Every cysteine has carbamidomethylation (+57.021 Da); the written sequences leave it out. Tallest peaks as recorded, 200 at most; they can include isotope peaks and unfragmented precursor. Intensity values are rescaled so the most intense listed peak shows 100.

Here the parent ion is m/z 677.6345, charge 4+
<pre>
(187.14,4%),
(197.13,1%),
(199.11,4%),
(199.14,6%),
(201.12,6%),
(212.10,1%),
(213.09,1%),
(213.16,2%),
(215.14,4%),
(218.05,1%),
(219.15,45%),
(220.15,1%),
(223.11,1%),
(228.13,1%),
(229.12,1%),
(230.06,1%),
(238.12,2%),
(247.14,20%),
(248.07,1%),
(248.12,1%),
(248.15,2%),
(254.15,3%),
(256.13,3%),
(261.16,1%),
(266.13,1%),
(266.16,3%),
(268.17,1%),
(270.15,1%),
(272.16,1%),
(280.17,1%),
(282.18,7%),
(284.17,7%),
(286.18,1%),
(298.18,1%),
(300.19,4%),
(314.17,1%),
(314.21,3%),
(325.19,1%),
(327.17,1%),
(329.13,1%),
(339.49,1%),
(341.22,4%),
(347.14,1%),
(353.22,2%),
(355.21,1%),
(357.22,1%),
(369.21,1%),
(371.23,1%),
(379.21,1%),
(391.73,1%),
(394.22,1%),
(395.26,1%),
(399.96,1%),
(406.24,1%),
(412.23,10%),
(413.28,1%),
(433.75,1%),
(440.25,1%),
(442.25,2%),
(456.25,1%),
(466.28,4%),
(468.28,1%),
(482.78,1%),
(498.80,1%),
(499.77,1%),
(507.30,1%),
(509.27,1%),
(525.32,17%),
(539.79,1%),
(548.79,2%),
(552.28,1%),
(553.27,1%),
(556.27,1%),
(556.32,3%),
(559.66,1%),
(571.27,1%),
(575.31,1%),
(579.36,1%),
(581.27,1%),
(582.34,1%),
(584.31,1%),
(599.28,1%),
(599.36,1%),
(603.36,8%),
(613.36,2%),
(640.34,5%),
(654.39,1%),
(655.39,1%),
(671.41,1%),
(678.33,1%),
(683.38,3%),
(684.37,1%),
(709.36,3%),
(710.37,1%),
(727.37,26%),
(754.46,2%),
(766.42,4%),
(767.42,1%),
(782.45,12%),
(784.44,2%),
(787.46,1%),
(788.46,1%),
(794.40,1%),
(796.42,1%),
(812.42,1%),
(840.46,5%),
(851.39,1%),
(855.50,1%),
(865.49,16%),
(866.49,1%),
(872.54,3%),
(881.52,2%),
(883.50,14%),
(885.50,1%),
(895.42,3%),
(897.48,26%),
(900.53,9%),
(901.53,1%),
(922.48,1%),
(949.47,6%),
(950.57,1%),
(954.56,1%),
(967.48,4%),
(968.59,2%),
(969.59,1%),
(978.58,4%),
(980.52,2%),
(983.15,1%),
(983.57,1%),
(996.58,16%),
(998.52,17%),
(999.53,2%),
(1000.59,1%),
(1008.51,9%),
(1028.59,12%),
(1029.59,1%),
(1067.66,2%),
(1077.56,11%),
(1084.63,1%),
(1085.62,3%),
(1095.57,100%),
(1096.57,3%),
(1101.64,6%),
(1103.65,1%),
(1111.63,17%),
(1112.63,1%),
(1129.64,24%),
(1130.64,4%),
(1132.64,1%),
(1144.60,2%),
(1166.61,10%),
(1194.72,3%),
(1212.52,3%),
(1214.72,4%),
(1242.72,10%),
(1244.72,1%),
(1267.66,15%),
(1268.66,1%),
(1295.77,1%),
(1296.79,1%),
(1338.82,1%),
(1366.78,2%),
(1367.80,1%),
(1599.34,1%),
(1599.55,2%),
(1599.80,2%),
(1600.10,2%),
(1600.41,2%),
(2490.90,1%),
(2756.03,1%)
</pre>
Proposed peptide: FVVTRPSLQTIVVTAPTGISDIGAHK
Probability correct: 99%
Modified residues: none
Formula: C122H203N33O36
Calculated monoisotopic mass: 2706.5068 Da
Precursor mass error: +0.8 ppm
Matched intensity: 74%
Backbone bonds with an ion: 20 of 25
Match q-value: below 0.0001
Measured neutral mass: 2706.509 Da
Order not fixed by the main ion series: F1-V2, V3-R5, P6-S7, H25-K26
Explained peaks: internal TI-H2O (197.13) | internal PT (199.11) | internal VV (199.14) | internal VT (201.12) | internal IV (213.16) | internal TI (215.14) | a2+ (219.15) | a2+ M+1 (220.15) | internal DI (229.12) | internal PTG-H2O (238.12) | b2+ (247.14) | b2+ M+1 (248.15) | internal VTA-H2O (254.15) | internal PTG (256.13) | internal GAH (266.13) | y2-H2O+ (266.16) | internal TAP (270.15) | internal VTA (272.16) | internal PSL-H2O (280.17) | internal VVT-H2O (282.18) | y2+ (284.17) | internal PSL (298.18) | internal VVT (300.19) | internal TIV (314.21) | internal APTG (327.17) | y3+ (355.21) | internal VTR (357.22) | internal VTAP (369.21) | internal VVTA (371.23) | internal IGAH (379.21) | y4-H2O+ (394.22) | y4+ (412.23) | internal TIVV (413.28) | b8-NH3++ (442.25) | y14+++ (456.25) | y10++ (499.77) | y5+ (525.32) | y11-NH3++ (539.79) | b10-H2O++ (556.32) | internal PTGISD (571.27) | b5+ (603.36) | b11-NH3++ (613.36) | y6+ (640.34) | b6-NH3+ (683.38) | y7-H2O+ (709.36) | y7-H2O+ M+1 (710.37) | y7+ (727.37) | b7+ (787.46) | b7+ M+1 (788.46) | y8+ (840.46) | b16++ (855.50) | a8+ (872.54) | b8-NH3+ (883.50) | y9+ (897.48) | b8+ (900.53) | b8+ M+1 (901.53) | y10-H2O+ (980.52) | y10+ (998.52) | y10+ M+1 (999.53) | a9+ (1000.59) | b9+ (1028.59) | b9+ M+1 (1029.59) | y11-H2O+ (1077.56) | y11+ (1095.57) | y11+ M+1 (1096.57) | a10+ (1101.64) | b10-H2O+ (1111.63) | b10-H2O+ M+1 (1112.63) | b10+ (1129.64) | b10+ M+1 (1130.64) | y12+ (1166.61) | a11+ (1214.72) | b11+ (1242.72) | y13+ (1267.66) | y13+ M+1 (1268.66)

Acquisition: Sample organism: Schistosoma mansoni. The sample: material: esophageal fragment; time: adult, 45 days after mouse infection. Protease: trypsin.